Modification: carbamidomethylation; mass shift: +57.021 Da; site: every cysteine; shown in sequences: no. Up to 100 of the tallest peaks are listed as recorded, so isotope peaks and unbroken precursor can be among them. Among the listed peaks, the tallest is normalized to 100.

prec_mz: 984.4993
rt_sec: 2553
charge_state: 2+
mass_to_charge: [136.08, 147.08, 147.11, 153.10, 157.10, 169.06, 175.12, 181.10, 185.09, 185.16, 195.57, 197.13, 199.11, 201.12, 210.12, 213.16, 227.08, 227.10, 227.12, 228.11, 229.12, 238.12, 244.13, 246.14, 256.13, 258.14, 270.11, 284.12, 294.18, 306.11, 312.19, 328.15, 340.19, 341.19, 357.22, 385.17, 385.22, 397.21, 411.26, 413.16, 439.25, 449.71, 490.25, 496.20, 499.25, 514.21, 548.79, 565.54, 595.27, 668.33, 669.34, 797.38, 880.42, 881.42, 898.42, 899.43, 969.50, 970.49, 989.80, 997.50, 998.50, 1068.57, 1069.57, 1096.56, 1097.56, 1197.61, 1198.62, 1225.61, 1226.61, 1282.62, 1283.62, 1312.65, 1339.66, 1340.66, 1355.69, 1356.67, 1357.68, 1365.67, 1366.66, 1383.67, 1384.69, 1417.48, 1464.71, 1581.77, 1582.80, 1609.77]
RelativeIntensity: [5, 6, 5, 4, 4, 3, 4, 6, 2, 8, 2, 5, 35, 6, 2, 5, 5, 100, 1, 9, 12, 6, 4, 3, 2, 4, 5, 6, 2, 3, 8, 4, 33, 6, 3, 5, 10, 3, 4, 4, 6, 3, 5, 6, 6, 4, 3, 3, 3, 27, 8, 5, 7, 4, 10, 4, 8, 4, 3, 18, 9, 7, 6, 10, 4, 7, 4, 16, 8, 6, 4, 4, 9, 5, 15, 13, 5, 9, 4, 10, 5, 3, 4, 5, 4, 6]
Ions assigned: 340.19 int. PEI, 668.33 b6, 997.50 b9, 1225.61 b11, 1355.69 a13, 229.12 b2, 898.42 b8, 1383.67 b13, 1096.56 b10, 385.22 b3, 1365.67 b13-H2O, 669.34 b6 iso1, 1226.61 b11 iso1, 969.50 a9, 1068.57 a10, 880.42 b8-H2O, 1197.61 a11, 284.12 int. PAD, 201.12 a2, 341.19 int. PEI iso1, 499.25 b9²⁺, 1069.57 a10 iso1, 439.25 int. PEIV, 1609.77 b15, 238.12 int. GTP-H2O, 147.08 y2, 1282.62 b12, 1384.69 b13 iso1, 490.25 b9-H2O²⁺, 797.38 b7, 1581.77 a15, 385.17 int. EGTP, 1198.62 a11 iso1, 328.15 int. TPE, 899.43 b8 iso1, 514.21 int. PADET, 1097.56 b10 iso1, 1366.66 b13-H2O iso1, 881.42 b8-H2O iso1, 413.16 int. PADE, 357.22 a3, 548.79 b10²⁺, 246.14 y3, 256.13 int. GTP
Best candidate: VERPADETVVEGTPEIVGA, probability 99%
Formula: C84H138N22O32
Intensity explained: 52%
Bonds covered: 13 of 18
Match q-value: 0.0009
Residues the ladder does not order: V1-E2, P4-D6, P14-E15, G18-A19

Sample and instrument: Proteolysis: trypsin. Ions fragmented via HCD.